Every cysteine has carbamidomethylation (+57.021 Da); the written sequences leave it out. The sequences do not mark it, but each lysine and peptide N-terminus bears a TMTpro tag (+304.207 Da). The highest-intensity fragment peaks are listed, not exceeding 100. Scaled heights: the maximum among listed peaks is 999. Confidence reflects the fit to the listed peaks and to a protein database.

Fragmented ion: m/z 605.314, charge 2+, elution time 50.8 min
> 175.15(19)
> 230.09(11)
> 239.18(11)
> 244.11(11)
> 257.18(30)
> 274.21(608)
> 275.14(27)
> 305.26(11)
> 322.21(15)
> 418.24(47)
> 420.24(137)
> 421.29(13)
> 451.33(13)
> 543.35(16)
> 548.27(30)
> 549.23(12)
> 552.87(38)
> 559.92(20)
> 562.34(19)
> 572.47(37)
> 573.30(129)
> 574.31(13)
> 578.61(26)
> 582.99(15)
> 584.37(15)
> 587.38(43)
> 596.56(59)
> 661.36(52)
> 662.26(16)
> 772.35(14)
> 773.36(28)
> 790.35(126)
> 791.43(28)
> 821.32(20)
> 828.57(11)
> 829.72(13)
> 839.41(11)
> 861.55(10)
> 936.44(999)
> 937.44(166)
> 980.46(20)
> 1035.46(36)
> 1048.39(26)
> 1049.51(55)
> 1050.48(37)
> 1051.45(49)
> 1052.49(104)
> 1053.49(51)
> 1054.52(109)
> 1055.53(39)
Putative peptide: DQICDVR [0.99]
Mods: only the fixed ones; Theoretical neutral mass: 1208.6144 Da; Bonds covered: 5 of 6; Source protein: Protein CIP2A (CIP2A, Q8TCG1); Taxon: Homo sapiens; Observed mass: 1208.613 Da; Residues whose order the peaks leave open: C4-D5
Interpreted peaks: 936.44 is b5; 274.21 is y2; 937.44 is b5 isotope; 420.24 is b1; 790.35 is y6; 661.36 is b3; 1035.46 is b6; 257.18 is y2-NH3; 548.27 is b2; 773.36 is y6-NH3; 791.43 is y6 isotope; 421.29 is b1 isotope

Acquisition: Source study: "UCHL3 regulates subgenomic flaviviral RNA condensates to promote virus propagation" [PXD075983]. The biological source of the sample is Homo sapiens. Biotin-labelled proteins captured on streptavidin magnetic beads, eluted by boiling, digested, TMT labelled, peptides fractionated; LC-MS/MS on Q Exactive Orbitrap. Conditions of this sample: strain: HEK293; material: streptavidin pulldown of cell lysate; extract: biotinylated proteins (BASU proximity labelling, streptavidin enrichment); mixed conditions: ZIKV sfRNA-BoxB or control RNA motif, Zika virus or mock infection. Protein cleavage by trypsin. Precursors were fragmented using CID; instrument: Q Exactive HF. The fragment scans are low resolution (about ±0.5 m/z).